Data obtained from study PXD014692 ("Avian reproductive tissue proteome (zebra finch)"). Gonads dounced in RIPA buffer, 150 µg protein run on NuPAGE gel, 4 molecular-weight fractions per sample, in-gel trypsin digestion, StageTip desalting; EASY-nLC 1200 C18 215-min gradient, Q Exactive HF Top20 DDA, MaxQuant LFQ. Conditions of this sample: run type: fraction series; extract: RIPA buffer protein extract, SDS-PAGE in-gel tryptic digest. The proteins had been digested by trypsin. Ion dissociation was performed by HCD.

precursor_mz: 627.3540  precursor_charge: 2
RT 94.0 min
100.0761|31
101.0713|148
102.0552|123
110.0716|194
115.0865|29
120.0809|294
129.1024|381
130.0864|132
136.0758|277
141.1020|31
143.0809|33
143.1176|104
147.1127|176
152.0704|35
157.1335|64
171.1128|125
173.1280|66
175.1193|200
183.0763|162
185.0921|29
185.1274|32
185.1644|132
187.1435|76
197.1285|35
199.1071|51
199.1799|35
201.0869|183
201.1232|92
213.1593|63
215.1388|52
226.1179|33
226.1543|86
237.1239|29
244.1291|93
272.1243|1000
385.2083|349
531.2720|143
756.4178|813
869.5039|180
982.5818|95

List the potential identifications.
[Acetyl]-SAALLPKPQMR
Assignment confidence: very strong

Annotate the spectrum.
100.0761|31 ?
101.0713|148 immonium Q
102.0552|123 a1
110.0716|194 ?
115.0865|29 AA-CO internal
120.0809|294 ?
129.1024|381 ?
130.0864|132 ?
136.0758|277 ?
141.1020|31 ?
143.0809|33 AA internal
143.1176|104 ?
147.1127|176 ?
152.0704|35 ?
157.1335|64 AL-CO internal
171.1128|125 ?
173.1280|66 ?
175.1193|200 y1
183.0763|162 b2-H2O
185.0921|29 ?
185.1274|32 AL internal
185.1644|132 ?
187.1435|76 ?
197.1285|35 ?
199.1071|51 ?
199.1799|35 ?
201.0869|183 b2
201.1232|92 ?
213.1593|63 ?
215.1388|52 ?
226.1179|33 PQ internal
226.1543|86 PK internal
237.1239|29 ?
244.1291|93 a3
272.1243|1000 b3
385.2083|349 b4
531.2720|143 y4
756.4178|813 y6
869.5039|180 y7
982.5818|95 y8

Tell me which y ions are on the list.
y1, y4, y6, y7 and y8.